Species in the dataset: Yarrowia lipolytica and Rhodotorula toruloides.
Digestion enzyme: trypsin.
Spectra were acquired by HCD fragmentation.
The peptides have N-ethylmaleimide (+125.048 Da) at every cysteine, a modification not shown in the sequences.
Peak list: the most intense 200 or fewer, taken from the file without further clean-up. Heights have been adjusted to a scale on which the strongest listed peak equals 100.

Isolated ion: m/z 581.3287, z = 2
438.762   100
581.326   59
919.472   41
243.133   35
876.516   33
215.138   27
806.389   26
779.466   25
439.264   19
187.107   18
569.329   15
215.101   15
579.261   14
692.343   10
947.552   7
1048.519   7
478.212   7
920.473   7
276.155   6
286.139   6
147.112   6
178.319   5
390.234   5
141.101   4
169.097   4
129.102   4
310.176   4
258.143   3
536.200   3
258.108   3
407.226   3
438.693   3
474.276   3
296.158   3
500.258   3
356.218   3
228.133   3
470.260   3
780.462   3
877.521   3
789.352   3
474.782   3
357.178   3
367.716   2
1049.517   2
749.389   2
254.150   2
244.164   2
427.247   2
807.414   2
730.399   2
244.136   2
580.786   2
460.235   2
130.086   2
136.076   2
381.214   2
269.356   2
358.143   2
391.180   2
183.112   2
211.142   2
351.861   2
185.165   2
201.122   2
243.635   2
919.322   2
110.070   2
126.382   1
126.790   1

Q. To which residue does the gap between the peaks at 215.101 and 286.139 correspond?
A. The two peaks differ by 71.038; this matches alanine (A), residue mass 71.037.

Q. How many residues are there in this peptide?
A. Residue count: 11.

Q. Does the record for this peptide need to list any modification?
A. No modifications to list.

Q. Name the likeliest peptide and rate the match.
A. DVAPPLPPVEK
Estimated confidence: 99%
Lower-ranked matches: -

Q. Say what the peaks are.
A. 129.102 -> y1-H2O, 130.086 -> y1-NH3, 141.101 -> AP-CO internal, 147.112 -> y1, 169.097 -> AP internal, 187.107 -> a2, 211.142 -> PL internal, 215.101 -> b2, 258.143 -> a3, 276.155 -> y2, 286.139 -> b3, 390.234 -> y7^2+, 438.762 -> y8^2+, 439.264 -> y8^2+ isotope, 474.276 -> y9^2+, 474.782 -> y9^2+ isotope, 569.329 -> y5, 581.326 -> prec^2+, 779.466 -> y7, 780.462 -> y7 isotope, 876.516 -> y8, 877.521 -> y8 isotope, 947.552 -> y9
Looks chimeric with: LEINLTSDEK, 2+, precursor 581.30. Ions: 243.133 -> b2, 356.218 -> b3, 391.180 -> y3, 470.260 -> b4, 478.212 -> y4, 579.261 -> y5, 692.343 -> y6, 806.389 -> y7, 919.472 -> y8, 1048.519 -> y9